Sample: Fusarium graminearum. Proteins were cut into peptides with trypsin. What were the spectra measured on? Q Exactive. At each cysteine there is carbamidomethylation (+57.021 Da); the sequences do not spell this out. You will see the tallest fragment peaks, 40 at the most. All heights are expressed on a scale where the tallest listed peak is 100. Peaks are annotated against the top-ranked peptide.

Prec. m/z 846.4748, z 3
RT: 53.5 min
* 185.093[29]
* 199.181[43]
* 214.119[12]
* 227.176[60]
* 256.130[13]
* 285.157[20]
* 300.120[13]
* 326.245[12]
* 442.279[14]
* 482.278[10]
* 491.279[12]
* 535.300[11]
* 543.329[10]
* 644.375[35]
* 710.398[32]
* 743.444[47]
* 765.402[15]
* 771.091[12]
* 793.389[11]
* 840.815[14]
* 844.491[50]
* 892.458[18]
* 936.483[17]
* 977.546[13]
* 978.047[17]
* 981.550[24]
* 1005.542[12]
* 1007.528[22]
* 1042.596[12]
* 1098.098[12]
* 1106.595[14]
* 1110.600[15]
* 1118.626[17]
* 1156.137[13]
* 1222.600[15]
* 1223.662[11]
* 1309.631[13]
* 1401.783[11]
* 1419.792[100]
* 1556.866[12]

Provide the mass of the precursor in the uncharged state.
The neutral mass is 2536.403 Da, from (m/z − 1.00728) × 3.

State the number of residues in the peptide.
It contains 23 residues.

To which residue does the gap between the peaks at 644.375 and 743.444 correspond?
Observed 99.069, residue mass 99.068, matched to valine (V).

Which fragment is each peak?
1419.792 y13, 227.176 b2, 844.491 y8, 743.444 y7, 199.181 a2, 644.375 y6, 710.398 y13^2, 981.550 y9, 285.157 int(GLN), 1118.626 b10, 978.047 y18^2 isotope, 1110.600 y10, 442.279 y4, 1106.595 y20^2, 977.546 y18^2, 1156.137 y21^2, 1556.866 b14, 326.245 b3, 1005.542 b9, 491.279 y9^2, 771.091 y21^3, 1223.662 y11, 1401.783 y13-H2O, 482.278 y9-H2O^2, 543.329 y5

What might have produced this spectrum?
LLVEEGLNHLPVIEHTVTTPIGR
Assignment confidence: 0.99
Other possibilities: none